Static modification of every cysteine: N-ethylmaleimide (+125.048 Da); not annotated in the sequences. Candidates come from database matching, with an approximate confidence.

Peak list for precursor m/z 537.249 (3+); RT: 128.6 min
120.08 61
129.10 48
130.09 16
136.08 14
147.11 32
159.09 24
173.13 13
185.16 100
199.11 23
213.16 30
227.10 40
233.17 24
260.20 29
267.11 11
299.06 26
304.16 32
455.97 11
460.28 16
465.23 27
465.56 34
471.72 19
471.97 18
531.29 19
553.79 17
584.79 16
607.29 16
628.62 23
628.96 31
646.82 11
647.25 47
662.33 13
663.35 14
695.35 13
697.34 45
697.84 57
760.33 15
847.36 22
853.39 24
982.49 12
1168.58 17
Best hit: KPASFMTSICDER
Posterior probability: 99%
Chemical formula: C68H108N18O23S2
Theoretical neutral mass: 1608.7276 Da
Bonds covered: 6 of 12
Precursor neutral mass: 1608.725 Da
Order not shown by the fragments: K1-F5, C10-D11, E12-R13
Peaks accounted for: 304.16 -> y2; 647.25 -> y4; 760.33 -> y5; 847.36 -> y6; 531.29 -> b5; 662.33 -> b6; 120.08 -> immonium F

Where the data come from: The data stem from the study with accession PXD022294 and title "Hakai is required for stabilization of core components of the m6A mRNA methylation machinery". Sample from Drosophila melanogaster. The proteins had been digested by trypsin. Fragmentation: HCD; instrument: Q Exactive Plus.